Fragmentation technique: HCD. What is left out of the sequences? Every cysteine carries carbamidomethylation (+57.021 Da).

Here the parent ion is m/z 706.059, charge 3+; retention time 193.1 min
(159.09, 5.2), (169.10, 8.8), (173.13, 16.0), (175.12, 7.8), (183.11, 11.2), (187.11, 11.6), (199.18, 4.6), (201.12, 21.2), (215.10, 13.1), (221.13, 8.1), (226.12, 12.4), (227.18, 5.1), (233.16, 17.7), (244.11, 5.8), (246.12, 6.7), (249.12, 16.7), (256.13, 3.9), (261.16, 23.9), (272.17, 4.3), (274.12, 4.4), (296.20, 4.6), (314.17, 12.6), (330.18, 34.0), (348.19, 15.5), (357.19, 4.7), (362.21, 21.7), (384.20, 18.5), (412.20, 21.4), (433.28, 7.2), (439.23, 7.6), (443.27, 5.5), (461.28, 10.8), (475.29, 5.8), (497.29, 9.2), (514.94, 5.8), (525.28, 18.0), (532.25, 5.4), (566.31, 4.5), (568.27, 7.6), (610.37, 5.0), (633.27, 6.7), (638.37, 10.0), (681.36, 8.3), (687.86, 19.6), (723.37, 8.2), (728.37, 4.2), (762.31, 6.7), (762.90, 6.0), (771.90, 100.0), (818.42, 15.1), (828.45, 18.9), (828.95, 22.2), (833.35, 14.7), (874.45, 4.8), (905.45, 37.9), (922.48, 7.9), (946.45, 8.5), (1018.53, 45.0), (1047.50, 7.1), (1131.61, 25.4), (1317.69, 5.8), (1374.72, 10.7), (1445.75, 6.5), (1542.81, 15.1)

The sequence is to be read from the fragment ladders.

The precursor at m/z 706.059 with charge 3+ has a neutral mass of 2115.155 Da.

y ions: C-terminus first, starting mass water plus a proton (19.018):
y1 175.12: +156.10 = R
y3 439.23: +264.11 = a gap that fits T + Y (order open)
y4 568.27: +129.04 = E
y5 681.36: +113.09 = L/I
y6 818.42: +137.06 = H
y7 905.45: +87.03 = S
y8 1018.53: +113.08 = L/I
y9 1131.61: +113.08 = L/I
y10 1317.69: +186.08 = W
y11 1374.72: +57.03 = G
y12 1445.75: +71.03 = A
y13 1542.81: +97.06 = P
MH+ exceeds the last y ion by 573.35, corresponding to a gap, left open

b series, N-terminal end first, starting from the mass of a proton (1.007):
b2 201.12: +200.11 = a gap that fits L/I + S, or T + V (order open)
b3 348.19: +147.07 = F
b4 461.28: +113.09 = L/I

Joining the ladders at b 461.28 and y 1542.81: 113.08 = L/I

Partial sequence: <200.11>FLLPAGWLLSHLE<264.11>R. L is written for L/I.

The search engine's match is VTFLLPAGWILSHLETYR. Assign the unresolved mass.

200.11: VT, 200.116 by calculation
264.11: TY, 264.111 by calculation
Peptide mass: 2115.152 Da (calculated).

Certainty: near certain, 99%
Peaks accounted for:
y1+: 175.12
y3+: 439.23
y4+: 568.27
y5+: 681.36
y6+: 818.42
y7+: 905.45
y8+: 1018.53
y9+: 1131.61
y9++: 566.31
y10+: 1317.69
y11+: 1374.72
y11++: 687.86
y12+: 1445.75
y13+: 1542.81
y13++: 771.90
y14++: 828.45
b2+: 201.12
b3+: 348.19
b4+: 461.28
y13-H2O++: 762.90
b2-H2O+: 183.11
b3-H2O+: 330.18
b4-H2O+: 443.27
a2+: 173.13
a4+: 433.28
internal PA: 169.10
internal LL-CO: 199.18
internal TF-CO: 221.13
internal PAG: 226.12
internal LL: 227.18
internal FL-CO: 233.16
internal GW: 244.11
internal TF: 249.12
internal FL: 261.16
internal GWI: 357.19
internal TFL: 362.21
internal PAGW: 412.20
internal TFLL: 475.29
internal PAGWI: 525.28
internal PAGWIL: 638.37
immonium W: 159.09
y14++ iso1: 828.95